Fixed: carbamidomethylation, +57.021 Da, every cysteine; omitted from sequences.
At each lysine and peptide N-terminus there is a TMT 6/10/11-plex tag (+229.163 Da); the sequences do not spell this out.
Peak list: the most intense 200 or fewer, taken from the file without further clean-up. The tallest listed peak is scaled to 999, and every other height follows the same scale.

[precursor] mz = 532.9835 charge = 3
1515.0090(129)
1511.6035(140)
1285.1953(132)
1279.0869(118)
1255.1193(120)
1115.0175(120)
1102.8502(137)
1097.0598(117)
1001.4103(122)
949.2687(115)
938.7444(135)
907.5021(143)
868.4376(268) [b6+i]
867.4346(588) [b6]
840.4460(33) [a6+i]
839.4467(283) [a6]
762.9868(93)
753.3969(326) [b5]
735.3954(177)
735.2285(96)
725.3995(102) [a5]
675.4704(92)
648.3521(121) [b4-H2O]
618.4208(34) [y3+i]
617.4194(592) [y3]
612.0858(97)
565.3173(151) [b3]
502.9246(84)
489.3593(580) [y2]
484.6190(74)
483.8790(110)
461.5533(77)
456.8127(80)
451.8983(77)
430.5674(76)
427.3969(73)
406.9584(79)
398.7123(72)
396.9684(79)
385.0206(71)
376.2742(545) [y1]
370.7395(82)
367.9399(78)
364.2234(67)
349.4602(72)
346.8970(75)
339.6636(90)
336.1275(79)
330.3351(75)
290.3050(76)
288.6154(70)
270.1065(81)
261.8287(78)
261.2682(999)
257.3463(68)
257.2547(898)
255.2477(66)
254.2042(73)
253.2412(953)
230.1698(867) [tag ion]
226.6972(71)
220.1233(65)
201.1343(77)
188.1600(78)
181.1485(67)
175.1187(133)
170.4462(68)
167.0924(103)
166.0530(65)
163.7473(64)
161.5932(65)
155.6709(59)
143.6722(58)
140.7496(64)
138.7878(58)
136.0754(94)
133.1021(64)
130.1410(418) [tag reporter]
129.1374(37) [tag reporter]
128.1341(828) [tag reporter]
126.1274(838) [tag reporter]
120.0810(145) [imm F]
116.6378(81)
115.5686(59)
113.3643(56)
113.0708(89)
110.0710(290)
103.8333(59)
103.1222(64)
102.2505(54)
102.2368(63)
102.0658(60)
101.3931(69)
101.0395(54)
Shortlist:
* FSTTSNIQLK, 99%
Modified residues: only the fixed ones | Molecular formula: C66[13C]8H123N15[15N]2O21 | Precursor error: -0.1 ppm | Explained intensity: 42% | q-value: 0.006 | Neutral mass: 1595.929 Da

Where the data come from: Sample from Mytilus galloprovincialis. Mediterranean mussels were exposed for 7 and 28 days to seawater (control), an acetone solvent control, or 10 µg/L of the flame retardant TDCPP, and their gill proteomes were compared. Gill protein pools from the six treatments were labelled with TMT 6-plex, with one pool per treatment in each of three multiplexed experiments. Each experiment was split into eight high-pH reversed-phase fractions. Recorded for this sample: run type: fraction series; material: gills; mixed conditions: control, solvent control (acetone) and TDCPP 10 µg/L at 7 and 28 days; extract: high pH reversed-phase peptide fraction; fraction: fraction 7. Digestion enzyme: trypsin. Instrument for these spectra: LTQ Orbitrap Elite.